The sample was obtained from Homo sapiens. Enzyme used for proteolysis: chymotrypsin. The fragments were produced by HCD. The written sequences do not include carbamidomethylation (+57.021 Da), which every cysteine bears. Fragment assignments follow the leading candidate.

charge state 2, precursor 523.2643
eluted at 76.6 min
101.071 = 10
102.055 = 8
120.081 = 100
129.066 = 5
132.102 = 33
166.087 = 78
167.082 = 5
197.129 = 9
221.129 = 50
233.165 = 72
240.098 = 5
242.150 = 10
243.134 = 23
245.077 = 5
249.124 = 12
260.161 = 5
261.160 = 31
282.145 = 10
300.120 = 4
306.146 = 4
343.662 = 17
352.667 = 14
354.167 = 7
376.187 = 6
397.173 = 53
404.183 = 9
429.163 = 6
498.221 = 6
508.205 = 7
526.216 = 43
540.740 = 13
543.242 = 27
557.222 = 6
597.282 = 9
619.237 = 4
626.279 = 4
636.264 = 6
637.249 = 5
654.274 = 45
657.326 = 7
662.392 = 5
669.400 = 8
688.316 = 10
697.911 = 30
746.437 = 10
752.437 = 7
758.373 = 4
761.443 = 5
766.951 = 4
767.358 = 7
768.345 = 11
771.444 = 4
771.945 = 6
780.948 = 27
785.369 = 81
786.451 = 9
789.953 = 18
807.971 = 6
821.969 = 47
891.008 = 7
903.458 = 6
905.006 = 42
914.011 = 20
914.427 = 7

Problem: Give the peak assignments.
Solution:
101.071  immonium Q
102.055  immonium E
120.081  immonium F
132.102  y1
233.165  a2
242.150  y2-H2O
243.134  y2-NH3
260.161  y2
261.160  b2
282.145  int(PPS)
300.120  int(PSD)
397.173  int(PPSD)
429.163  int(PSDE)
526.216  int(PPSDE)
557.222  int(PSDEQ)
654.274  int(PPSDEQ)
657.326  b6
688.316  y6
767.358  y7-H2O
785.369  y7
914.427  b8

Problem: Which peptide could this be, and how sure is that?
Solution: IFPPSDEQL (0.99)

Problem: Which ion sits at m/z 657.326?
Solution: m/z 657.326 is due to b6, that is, the first 6 residues (IFPPSD), charge 1+.